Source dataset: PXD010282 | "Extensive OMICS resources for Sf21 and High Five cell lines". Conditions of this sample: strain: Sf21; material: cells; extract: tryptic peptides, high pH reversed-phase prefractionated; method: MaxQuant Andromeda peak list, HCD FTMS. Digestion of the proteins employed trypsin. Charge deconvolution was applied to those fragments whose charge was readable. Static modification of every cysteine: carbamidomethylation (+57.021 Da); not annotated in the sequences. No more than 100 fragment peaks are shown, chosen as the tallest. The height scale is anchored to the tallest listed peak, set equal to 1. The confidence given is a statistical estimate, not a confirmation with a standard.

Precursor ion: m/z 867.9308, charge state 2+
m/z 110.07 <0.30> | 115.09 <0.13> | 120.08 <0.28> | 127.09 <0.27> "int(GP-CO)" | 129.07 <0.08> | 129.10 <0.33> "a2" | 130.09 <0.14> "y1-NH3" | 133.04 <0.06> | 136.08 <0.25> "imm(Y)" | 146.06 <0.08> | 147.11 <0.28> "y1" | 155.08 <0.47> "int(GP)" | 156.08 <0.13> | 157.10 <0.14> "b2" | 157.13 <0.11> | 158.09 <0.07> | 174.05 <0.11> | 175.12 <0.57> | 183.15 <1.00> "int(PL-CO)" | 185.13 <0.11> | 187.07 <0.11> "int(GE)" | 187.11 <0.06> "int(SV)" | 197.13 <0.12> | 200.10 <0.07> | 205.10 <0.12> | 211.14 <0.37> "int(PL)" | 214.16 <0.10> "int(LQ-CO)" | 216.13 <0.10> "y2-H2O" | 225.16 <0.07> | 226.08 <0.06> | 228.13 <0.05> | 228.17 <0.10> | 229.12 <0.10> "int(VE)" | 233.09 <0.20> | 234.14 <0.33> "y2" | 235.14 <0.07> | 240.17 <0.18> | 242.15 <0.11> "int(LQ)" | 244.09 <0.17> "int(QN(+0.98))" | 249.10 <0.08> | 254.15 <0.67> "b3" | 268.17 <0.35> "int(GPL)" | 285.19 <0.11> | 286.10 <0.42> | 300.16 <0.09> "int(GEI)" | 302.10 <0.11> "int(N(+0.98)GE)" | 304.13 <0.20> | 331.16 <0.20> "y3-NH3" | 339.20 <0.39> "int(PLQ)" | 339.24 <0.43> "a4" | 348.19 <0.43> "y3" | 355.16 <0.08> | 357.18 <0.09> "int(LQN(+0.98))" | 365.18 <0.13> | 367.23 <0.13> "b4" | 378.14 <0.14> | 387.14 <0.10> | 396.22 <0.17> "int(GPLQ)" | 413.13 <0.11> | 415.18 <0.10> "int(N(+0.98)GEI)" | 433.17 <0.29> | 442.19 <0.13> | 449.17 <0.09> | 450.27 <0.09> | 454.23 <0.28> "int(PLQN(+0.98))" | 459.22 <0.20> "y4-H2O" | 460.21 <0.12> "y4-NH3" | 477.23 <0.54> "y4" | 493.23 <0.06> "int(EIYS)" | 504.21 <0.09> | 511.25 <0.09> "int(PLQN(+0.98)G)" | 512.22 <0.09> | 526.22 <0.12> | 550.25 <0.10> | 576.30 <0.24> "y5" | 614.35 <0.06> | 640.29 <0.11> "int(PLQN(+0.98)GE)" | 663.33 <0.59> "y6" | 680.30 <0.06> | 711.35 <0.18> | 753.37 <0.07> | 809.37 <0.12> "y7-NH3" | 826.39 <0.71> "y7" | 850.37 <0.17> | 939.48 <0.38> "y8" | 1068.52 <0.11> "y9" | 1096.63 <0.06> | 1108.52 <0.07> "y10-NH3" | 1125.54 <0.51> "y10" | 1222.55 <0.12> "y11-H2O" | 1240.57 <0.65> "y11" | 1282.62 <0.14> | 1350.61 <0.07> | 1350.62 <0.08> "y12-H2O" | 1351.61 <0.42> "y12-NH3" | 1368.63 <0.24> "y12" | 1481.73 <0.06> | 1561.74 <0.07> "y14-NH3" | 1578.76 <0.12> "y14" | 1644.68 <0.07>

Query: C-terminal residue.
Lysine [K].

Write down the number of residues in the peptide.
It has 16 residues.

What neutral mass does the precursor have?
The m/z less the proton mass (1.00728), all multiplied by 2, is 1733.847 Da.

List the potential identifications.
1. VGPLQN(+0.98)GEIYSVENSK (confidence 99%)

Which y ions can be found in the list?
y1, y2, y3, y4, y5, y6, y7, y8, y9, y10, y11, y12 and y14.